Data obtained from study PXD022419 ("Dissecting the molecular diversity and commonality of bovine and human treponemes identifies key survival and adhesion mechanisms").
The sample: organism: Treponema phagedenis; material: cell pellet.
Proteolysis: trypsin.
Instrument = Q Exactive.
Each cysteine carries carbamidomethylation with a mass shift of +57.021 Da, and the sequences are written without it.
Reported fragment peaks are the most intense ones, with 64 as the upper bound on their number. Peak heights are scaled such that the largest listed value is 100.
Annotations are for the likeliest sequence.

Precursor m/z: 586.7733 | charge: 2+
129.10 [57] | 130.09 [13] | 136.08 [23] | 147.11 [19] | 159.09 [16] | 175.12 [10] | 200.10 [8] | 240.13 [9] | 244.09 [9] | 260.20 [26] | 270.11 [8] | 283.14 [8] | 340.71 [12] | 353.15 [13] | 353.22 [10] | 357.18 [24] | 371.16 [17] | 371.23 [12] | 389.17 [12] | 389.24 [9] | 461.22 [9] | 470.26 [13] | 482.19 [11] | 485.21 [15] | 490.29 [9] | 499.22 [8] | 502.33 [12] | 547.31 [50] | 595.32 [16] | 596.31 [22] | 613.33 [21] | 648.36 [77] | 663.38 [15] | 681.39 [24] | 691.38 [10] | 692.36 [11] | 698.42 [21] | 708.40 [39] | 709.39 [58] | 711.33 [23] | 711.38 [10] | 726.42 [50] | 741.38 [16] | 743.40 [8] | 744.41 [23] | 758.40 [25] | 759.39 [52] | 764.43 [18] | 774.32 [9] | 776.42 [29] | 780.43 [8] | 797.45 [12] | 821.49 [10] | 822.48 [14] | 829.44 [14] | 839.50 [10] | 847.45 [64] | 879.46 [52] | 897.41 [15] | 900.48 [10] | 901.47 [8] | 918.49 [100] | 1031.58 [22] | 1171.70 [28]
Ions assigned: 129.10 -> y1-H2O; 130.09 -> y1-NH3; 136.08 -> immonium Y; 147.11 -> y1; 159.09 -> immonium W; 711.33 -> y6; 774.32 -> b6-H2O; 897.41 -> y7
Sequence: QFWSENYAK
Probability correct: 0.90
Alternative assignments: nothing close
Calculated mass: 1171.5298 Da
Precursor error: +1.9 ppm
Share of listed intensity explained: 13%
Backbone bonds with an ion: 3 of 8
From protein: CheR methyltransferase, SAM binding domain protein (cheR, A0A0B7GXL6)
Precursor neutral mass: 1171.532 Da
Residues whose order the peaks leave open: Q1-F2, S4-A8
Probable co-eluting peptide: QKINELIAAQTGTEIK, charge 3, m/z 586.33; its peaks: 260.20 -> y2; 389.24 -> y3; 490.29 -> y4; 547.31 -> y5; 613.33 -> b5; 648.36 -> y6; 726.42 -> b6; 776.42 -> y7; 839.50 -> b7; 847.45 -> y8; 918.49 -> y9; 1031.58 -> y10